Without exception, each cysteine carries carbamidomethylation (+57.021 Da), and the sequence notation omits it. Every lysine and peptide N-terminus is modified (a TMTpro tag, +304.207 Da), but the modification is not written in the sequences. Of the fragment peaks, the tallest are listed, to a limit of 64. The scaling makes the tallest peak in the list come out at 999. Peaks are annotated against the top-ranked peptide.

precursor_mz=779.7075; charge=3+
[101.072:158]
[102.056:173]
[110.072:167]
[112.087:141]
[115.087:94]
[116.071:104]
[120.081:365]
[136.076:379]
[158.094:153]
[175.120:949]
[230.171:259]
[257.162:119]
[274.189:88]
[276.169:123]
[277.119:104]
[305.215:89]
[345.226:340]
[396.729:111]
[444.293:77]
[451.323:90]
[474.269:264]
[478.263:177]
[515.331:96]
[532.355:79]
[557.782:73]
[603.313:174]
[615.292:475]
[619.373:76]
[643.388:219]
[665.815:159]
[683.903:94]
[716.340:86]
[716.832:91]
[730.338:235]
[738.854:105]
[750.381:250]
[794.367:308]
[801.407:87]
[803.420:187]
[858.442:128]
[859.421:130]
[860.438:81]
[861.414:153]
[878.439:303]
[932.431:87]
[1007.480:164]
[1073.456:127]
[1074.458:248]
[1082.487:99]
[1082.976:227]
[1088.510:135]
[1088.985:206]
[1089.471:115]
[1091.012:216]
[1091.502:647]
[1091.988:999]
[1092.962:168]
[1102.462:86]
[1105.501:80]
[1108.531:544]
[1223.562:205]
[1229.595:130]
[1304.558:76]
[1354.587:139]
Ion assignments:
- 101.072: imm. Q
- 102.056: imm. E
- 112.087: imm. R-NH3
- 120.081: imm. F
- 136.076: imm. Y
- 158.094: y1-NH3
- 175.120: y1
- 257.162: y2-NH3
- 274.189: y2
- 277.119: FE internal
- 305.215: whole tag
- 345.226: y3
- 474.269: y4
- 515.331: b2-NH3
- 532.355: b2
- 557.782: b6(2+)
- 603.313: y5
- 615.292: b7(2+)
- 643.388: b3-NH3
- 665.815: b8(2+)
- 730.338: b9(2+)
- 750.381: y6
- 794.367: b10(2+)
- 803.420: b4-NH3
- 861.414: y7-NH3
- 878.439: y7
- 932.431: b12(2+)
- 1007.480: y8
- 1091.502: y9-NH3
- 1108.531: y9
- 1223.562: y10
Top hit: RAQCYMDTEQFEEAVR
Conf.: high, 99%
Mods: only the fixed ones | Elemental formula: C92[13C]7H154N26[15N]2O33S2 | Calculated monoisotopic mass: 2336.0850 Da | Explained intensity: 60% | Cleavages seen: 11 of 15 | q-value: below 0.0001 | Source protein: DnaJ homolog subfamily C member 7 (Dnajc7, Q9QYI3) | Protein positions: 334-349 | Neutral mass: 2336.101 Da | Order not shown by the fragments: R1-A2, Q3-M6

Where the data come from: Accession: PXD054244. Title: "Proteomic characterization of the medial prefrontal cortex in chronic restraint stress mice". Source species: Mus musculus. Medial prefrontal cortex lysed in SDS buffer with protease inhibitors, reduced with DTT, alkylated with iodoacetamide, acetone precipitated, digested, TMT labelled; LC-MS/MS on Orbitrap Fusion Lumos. The sample: material: medial prefrontal cortex. Cleaved with trypsin. Instrument | Orbitrap Fusion Lumos.